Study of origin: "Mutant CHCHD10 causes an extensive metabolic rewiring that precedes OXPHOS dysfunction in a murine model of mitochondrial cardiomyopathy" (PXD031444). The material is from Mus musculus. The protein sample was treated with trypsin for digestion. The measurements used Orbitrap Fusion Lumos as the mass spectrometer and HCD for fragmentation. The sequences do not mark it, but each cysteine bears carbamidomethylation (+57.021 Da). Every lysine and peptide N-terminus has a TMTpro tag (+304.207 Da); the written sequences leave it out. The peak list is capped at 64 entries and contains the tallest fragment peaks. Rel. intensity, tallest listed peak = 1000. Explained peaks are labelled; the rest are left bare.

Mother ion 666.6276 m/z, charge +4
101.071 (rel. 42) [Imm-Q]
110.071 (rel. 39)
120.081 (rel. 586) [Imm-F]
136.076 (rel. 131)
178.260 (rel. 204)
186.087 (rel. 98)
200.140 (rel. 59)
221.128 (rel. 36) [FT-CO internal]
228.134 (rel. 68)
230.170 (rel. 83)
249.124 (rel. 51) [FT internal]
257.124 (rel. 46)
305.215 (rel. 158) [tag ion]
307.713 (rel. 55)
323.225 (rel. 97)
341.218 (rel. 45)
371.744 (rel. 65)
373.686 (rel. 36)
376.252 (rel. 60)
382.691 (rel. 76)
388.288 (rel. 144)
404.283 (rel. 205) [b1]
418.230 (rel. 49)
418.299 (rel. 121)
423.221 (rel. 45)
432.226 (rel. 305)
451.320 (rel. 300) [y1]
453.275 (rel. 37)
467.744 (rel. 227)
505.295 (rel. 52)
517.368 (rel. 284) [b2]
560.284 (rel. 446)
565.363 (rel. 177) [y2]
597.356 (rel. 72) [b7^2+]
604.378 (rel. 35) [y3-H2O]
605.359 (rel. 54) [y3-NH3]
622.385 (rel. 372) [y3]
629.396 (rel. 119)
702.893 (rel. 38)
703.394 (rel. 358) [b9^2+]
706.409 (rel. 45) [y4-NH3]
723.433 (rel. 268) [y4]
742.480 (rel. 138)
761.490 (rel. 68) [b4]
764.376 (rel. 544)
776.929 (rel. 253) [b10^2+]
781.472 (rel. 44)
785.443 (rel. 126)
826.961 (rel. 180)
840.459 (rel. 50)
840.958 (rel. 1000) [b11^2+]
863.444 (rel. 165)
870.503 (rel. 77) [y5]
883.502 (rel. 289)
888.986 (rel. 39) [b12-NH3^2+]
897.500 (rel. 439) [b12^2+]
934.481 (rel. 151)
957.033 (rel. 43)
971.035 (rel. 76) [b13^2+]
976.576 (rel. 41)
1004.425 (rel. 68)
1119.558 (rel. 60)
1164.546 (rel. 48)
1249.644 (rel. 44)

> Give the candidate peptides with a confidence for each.
#1 VLPFFERPDFQLFTGNK: 0.99